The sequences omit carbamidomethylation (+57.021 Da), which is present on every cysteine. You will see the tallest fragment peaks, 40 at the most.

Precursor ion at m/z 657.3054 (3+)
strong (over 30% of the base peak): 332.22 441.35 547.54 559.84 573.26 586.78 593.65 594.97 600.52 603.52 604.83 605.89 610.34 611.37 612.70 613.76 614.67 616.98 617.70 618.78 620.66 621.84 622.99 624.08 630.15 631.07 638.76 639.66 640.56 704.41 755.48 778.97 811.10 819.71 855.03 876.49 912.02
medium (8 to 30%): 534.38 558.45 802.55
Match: M(ox)ALEGKDDNEM(ox)GTTAVKK
Estimated confidence: fairly confident
Modifications: oxidation on M1 and oxidation on M11
Formula: C79H136N22O32S2
Calculated mass: 1968.9132 Da
Error: -9.6 ppm
Intensity explained: 15%
Stretches of unproven order: A2-L3, G5-M11, G12-K18
Interpreted peaks:
332.22: b3
704.41: y7
755.48: y14²⁺
876.49: b8 or y16²⁺
912.02: y17²⁺

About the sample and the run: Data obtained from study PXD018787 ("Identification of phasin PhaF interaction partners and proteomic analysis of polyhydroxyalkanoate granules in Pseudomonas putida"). The sample was taken from Pseudomonas putida KT2440. Experimental condition: strain: KT2440; material: PHA granules; medium: M63 nitrogen-limited minimal medium with 15 mM sodium octanoate; time: 24 hours; extract: glycerol gradient granule isolation. Cleaved with trypsin. How were the spectra acquired? On LTQ Orbitrap Velos, using CID. The fragment scans are low resolution (about ±0.5 m/z).